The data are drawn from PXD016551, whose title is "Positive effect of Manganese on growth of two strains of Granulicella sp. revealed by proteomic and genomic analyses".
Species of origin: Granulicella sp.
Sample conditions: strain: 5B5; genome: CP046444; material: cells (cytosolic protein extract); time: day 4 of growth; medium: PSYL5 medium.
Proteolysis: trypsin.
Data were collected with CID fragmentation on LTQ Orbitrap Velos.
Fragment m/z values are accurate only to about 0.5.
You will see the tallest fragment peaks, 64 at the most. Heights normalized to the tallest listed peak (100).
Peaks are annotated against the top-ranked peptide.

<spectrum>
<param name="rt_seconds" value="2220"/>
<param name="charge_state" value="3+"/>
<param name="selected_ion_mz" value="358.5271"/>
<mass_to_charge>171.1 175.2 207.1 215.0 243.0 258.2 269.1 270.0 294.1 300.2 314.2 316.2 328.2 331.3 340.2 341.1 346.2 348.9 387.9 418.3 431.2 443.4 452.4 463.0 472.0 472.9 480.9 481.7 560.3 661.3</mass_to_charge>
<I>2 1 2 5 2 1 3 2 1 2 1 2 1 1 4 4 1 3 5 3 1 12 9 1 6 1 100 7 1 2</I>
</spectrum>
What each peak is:
171.1: b2
387.9: y6²⁺
443.4: y7-H2O²⁺
452.4: y7²⁺
472.0: y8-H2O²⁺
480.9: y8²⁺
Candidate sequences:
1. IGELTEHFK (0.99)
Theoretical neutral mass: 1072.5553 Da; Error: +3.9 ppm; Intensity explained: 71%; Bonds covered: 3 of 8; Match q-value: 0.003